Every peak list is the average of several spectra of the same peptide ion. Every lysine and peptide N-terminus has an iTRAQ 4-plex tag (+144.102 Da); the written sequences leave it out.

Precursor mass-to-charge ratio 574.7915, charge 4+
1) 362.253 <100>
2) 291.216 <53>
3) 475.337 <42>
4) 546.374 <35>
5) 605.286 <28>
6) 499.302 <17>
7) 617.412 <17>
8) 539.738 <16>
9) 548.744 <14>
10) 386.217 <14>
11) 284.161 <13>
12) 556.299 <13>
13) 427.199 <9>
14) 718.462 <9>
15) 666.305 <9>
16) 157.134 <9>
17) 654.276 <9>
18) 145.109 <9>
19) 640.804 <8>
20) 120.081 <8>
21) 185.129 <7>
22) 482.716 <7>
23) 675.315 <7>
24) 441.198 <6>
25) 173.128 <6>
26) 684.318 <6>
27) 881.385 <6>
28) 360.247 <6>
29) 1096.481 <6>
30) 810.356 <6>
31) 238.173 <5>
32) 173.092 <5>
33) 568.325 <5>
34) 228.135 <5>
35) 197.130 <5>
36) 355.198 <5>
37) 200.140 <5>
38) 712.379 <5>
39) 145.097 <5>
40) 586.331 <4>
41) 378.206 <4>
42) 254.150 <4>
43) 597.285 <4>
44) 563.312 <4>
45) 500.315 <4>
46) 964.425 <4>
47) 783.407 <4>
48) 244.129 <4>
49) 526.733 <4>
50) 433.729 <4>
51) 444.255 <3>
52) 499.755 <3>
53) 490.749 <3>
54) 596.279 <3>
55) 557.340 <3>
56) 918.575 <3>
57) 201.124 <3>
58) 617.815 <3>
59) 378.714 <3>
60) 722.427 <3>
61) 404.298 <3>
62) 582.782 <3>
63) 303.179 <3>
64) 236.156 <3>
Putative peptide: SAT[Phospho]ISGS[Phospho]ATNLASLTAALAK
ID confidence: 0.70
Also possible: S[Phospho]ATISGS[Phospho]ATNLASLTAALAK (prob. 0.10); SAT[Phospho]IS[Phospho]GSATNLASLTAALAK (prob. 0.10)
The site of the modification is ambiguous.
Ions assigned (best match):
mz,ion
145.097,internal AT-CO
145.109,tag ion
157.134,internal LA-CO
173.092,internal AT
173.128,internal IS-CO
185.129,internal LA
200.140,internal NL-CO
201.124,internal IS
228.135,internal NL
238.173,y3^2+
244.129,internal TAA
291.216,y1
303.179,b2
362.253,y2
386.217,b3-H3PO4
475.337,y3
499.302,b4-H3PO4
546.374,y4
586.331,b5-H3PO4
597.285,b4
617.412,y5
666.305,b5-H2O
684.318,b5
718.462,y6
810.356,b7-H3PO4
881.385,b8-H3PO4
918.575,y8
1096.481,b10-H3PO4

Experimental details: This sample is of Mus musculus origin. Precursor fragmentation: HCD.